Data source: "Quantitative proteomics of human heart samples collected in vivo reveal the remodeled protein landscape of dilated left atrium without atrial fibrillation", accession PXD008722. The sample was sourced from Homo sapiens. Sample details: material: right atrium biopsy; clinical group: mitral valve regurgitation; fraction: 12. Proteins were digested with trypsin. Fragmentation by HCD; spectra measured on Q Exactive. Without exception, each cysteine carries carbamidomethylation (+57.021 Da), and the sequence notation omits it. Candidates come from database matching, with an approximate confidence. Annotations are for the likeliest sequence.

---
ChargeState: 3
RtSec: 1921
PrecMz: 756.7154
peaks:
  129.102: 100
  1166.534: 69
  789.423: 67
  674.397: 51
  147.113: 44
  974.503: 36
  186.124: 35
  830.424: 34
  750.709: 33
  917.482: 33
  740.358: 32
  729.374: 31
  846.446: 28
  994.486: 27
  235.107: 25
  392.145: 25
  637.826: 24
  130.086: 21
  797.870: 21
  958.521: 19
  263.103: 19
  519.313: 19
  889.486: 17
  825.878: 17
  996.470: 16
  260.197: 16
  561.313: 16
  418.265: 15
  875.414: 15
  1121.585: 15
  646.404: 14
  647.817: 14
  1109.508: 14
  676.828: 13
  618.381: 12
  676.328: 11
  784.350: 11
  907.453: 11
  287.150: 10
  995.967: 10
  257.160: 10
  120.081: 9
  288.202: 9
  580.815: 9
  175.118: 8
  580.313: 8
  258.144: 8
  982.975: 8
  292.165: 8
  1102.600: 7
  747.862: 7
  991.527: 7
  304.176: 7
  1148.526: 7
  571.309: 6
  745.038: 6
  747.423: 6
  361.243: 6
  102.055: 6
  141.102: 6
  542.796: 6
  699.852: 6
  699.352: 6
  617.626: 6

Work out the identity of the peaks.
129.102	y1-18
1166.534	y11
789.423	b7
674.397	b6
147.113	y1
974.503	b10
186.124	int. GK
750.709	prec-18(3+)
917.482	b9
740.358	y15(2+)
846.446	b8
994.486	y9
637.826	b13(2+)
130.086	y1-17
797.870	y16(2+)
519.313	y5
889.486	a9
825.878	b16(2+)
996.470	b20-18(2+) M+1
260.197	y2
561.313	b5
418.265	y4
875.414	b17(2+)
646.404	a6
647.817	y12(2+)
1109.508	y10
676.828	y13(2+) M+1
618.381	y6
676.328	y13(2+)
907.453	y8
287.150	b2-17
995.967	b20-18(2+)
257.160	int. AGK
120.081	immonium F
580.815	b12(2+) M+1
580.313	b12(2+)
258.144	int. VSA
982.975	y20(2+)
1102.600	b11
304.176	b2
1148.526	y11-18
571.309	b12-18(2+)
747.423	y7
361.243	y3
102.055	immonium E
542.796	b11-18(2+)

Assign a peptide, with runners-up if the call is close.
- FRVSAIN[+0.9840]GAGKGDSCEVTGTIK (99%)